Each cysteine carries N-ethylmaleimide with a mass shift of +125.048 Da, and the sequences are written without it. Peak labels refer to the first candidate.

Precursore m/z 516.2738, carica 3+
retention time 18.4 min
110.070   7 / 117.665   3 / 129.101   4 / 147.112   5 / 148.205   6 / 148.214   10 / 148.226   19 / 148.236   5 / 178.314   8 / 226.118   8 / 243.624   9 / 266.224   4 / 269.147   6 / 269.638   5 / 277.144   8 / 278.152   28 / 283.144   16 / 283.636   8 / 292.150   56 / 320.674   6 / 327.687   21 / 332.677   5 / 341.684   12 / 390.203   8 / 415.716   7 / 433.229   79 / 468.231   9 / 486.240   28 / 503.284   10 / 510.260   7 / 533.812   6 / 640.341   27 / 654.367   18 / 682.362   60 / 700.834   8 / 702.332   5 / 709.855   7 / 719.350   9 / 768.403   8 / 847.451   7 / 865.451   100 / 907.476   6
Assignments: [(147.11, "y1"), (503.28, "y4"), (640.34, "y5"), (320.67, "y5++"), (768.40, "y6"), (865.45, "y7"), (433.23, "y7++"), (486.24, "b4"), (243.62, "b4++"), (292.15, "b5++"), (682.36, "b6"), (341.68, "b6++"), (907.48, "b8"), (129.10, "y1-H2O"), (468.23, "b4-H2O"), (283.14, "b5-H2O++"), (283.64, "b5-NH3++"), (332.68, "b6-H2O++"), (654.37, "a6"), (226.12, "PQ internal"), (719.35, "PQHLQD internal"), (110.07, "Imm-H")]
Assignment: QRNSPVPQHLQDK
Est. probability: 0.99
Runners-up: nothing close
Modifications: none; Elemental formula: C65H107N23O21; Precursor mass error: -1.0 ppm; Explained intensity: 74%; Bonds covered: 7 of 12; Order not shown by the fragments: Q1-S4, L10-D12

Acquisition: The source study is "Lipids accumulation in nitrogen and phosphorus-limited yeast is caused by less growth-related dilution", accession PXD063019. Species in the dataset: Yarrowia lipolytica and Rhodotorula toruloides. The sample was digested using trypsin. Fragment ions were generated by HCD.